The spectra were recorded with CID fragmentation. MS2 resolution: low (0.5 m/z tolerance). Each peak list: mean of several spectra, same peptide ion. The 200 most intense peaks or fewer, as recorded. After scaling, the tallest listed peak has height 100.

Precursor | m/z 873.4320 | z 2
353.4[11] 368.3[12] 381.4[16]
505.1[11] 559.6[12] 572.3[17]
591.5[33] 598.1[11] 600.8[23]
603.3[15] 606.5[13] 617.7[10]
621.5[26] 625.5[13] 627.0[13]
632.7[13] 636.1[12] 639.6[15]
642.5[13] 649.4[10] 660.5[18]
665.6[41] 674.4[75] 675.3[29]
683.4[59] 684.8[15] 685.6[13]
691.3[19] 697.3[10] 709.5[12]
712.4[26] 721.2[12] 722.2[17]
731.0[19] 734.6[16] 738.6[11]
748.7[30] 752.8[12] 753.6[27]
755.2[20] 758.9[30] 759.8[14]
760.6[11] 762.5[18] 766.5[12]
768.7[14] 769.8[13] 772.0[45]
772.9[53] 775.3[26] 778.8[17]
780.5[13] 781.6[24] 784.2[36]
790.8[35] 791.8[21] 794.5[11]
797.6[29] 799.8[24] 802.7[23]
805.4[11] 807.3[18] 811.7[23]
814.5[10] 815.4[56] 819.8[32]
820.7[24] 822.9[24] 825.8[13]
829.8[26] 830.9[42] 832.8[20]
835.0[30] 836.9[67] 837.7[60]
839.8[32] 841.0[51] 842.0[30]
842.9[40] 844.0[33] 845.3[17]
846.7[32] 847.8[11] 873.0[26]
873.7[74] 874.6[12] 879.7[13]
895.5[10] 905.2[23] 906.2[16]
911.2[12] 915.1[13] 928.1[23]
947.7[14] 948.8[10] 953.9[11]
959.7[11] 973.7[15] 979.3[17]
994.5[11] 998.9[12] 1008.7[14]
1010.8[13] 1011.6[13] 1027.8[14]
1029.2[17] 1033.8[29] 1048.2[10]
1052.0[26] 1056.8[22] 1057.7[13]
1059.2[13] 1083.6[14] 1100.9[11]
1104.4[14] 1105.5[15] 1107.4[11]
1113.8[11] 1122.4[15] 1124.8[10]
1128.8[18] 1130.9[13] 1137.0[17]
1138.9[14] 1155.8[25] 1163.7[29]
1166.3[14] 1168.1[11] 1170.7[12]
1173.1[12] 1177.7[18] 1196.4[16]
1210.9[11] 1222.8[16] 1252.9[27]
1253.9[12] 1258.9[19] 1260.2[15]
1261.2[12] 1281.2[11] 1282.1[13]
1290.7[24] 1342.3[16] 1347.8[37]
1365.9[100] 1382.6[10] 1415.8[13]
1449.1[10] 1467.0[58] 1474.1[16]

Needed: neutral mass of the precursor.
Mass (neutral) 1744.849 Da, computed as (m/z − 1.00728) × 2.

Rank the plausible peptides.
E[-18.0106]LGVPIVM[+15.9949]HDYLTGGF [very strong]

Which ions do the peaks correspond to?
353.4 -> a4 | 381.4 -> b4 or y4 | 591.5 -> b6 | 683.4 -> y12++ or b12++ | 1056.8 -> y9 | 1057.7 -> y9 iso1 | 1155.8 -> y10 | 1252.9 -> b11 | 1253.9 -> b11 iso1 | 1365.9 -> y12 or b12 | 1467.0 -> b13

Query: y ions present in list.
y9 and y10.

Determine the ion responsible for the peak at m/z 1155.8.
The ion at m/z 1155.8 is y10, corresponding to the last 10 residues (VMHDYLTGGF), charge 1+.

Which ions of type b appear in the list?
b6, b11 and b13.

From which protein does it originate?
Ribulose bisphosphate carboxylase large chain (rbcL, O03042), residues 259 to 274.